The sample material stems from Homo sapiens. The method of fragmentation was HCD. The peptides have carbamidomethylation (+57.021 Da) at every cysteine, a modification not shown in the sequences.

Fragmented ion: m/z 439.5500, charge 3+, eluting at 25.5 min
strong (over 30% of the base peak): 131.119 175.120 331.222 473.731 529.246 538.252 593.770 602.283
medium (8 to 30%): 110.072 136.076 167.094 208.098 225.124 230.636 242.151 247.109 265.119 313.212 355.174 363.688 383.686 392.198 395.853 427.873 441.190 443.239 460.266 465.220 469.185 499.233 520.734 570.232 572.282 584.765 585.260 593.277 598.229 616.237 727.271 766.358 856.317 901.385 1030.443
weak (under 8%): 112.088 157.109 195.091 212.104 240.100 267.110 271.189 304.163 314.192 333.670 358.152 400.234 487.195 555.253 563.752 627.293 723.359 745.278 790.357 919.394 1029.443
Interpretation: LQEYGHEERR (confidence 99%)
Modified residues: none | Formula: C55H85N19O19 | Intensity explained: 67% | Backbone bonds with an ion: 8 of 9 | Protein match: E3 ubiquitin-protein ligase TRIM32 (TRIM32, Q13049) | Observed mass: 1315.628 Da
Fragment annotation:
110.072 H immonium
112.088 R-NH3 immonium
136.076 Y immonium
157.109 y1-H2O
167.094 int GH-CO
175.120 y1
195.091 int GH
225.124 b2-NH3
230.636 y3²⁺
242.151 b2
267.110 int HE
313.212 y2-H2O
314.192 y2-NH3
331.222 y2
355.174 y5-NH3²⁺
358.152 int YGH
363.688 y5²⁺
383.686 y6-NH3²⁺
392.198 y6²⁺
443.239 y3-NH3
460.266 y3
465.220 y7-NH3²⁺
473.731 y7²⁺
487.195 int EYGH
529.246 y8-H2O²⁺
538.252 y8²⁺
572.282 y4-NH3
593.277 y9-H2O²⁺
593.770 y9-NH3²⁺
602.283 y9²⁺
766.358 y6-NH3